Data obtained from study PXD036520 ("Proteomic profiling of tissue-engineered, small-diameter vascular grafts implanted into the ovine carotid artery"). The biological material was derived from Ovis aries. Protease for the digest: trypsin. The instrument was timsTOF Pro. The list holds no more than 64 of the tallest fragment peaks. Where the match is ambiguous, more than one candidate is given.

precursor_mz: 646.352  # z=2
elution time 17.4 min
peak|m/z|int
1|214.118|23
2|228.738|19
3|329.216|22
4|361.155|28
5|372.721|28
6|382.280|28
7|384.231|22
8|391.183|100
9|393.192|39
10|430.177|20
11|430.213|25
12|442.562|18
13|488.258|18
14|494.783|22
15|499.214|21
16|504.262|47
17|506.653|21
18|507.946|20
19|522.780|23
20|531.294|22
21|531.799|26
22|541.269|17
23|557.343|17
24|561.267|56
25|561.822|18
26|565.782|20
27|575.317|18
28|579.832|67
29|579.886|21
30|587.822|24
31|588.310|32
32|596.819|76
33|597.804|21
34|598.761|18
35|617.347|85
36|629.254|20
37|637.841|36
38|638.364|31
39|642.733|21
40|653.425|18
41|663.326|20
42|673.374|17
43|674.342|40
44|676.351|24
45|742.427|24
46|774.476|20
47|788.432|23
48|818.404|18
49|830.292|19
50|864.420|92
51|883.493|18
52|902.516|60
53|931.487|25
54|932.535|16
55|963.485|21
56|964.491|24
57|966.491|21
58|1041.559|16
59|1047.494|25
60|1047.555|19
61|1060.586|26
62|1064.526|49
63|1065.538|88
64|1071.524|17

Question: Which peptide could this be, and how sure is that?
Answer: VKTVSC(cam)LLKED
Confidence: firm, 99%
Could also be: -

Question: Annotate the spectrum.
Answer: b3 at 329.216 | internal SC(cam)L at 361.155 | y3 at 391.183 | y4 at 504.262 | b10++ at 579.832 | y10-H2O++ at 587.822 | y10-NH3++ at 588.310 | y10++ at 596.819 | y5 at 617.347 | precursor-NH3++ at 637.841 | b7 at 788.432 | y7 at 864.420 | b8-H2O at 883.493 | y8 at 963.485 | y8 13C at 964.491 | y9-NH3 at 1047.494 | y9 at 1064.526

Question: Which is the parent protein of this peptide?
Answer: Indoleamine 2,3-dioxygenase 1 (INDO, B6VEZ9), residues 400 to 410; number of other genes with the same peptide: 2.

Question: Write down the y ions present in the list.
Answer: y3, y4, y5, y7, y8, y9 and y10.